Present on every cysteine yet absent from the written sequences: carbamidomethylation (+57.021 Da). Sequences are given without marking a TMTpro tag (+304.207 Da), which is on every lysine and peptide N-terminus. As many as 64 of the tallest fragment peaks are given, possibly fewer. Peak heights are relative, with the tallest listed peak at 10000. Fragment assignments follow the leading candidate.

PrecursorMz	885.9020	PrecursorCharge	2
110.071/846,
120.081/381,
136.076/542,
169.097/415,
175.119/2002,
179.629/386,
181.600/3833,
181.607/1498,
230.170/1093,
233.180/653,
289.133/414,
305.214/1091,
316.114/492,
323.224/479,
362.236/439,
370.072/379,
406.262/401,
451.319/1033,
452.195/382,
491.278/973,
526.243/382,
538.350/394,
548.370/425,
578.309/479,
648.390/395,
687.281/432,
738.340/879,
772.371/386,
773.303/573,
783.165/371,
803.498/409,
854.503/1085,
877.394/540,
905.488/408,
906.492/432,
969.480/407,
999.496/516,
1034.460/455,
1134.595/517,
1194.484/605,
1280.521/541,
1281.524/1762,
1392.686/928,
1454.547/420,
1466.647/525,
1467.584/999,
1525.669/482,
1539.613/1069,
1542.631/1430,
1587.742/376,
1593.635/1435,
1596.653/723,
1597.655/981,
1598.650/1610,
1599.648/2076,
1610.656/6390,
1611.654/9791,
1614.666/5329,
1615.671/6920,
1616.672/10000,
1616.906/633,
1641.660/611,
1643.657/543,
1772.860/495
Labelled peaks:
- 175.119: y1 +R
- 526.243: y4 +GYM
- 773.303: y6 +SC
- 1280.521: y10
- 362.236: b1 +G
- 491.278: b2 +E
- 578.309: b3 +S
- 738.340: b4 +C
- 289.133: y2-17
- 452.195: y3-17
- 877.394: precursor-17^2
- 120.081: immonium F
- 136.076: immonium Y
- 305.214: intact tag
Proposed peptide: GESCFLSCGYMR (90%)
Modifications: only the fixed ones; Elemental formula: C68[13C]7H116N18[15N]2O23S3; Cleavages seen: 7 of 11; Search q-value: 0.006; Order not fixed by the main ion series: F5-L6, S7-C8, G9-M11

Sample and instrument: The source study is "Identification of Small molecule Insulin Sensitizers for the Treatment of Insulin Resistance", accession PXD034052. This sample is of Mus musculus origin. Conditions of this sample: multiplex: pooled TMTpro-16plex channels of mixed experimental conditions. Protease used: trypsin. For these measurements the instrument was Orbitrap Eclipse and fragmentation was done by HCD.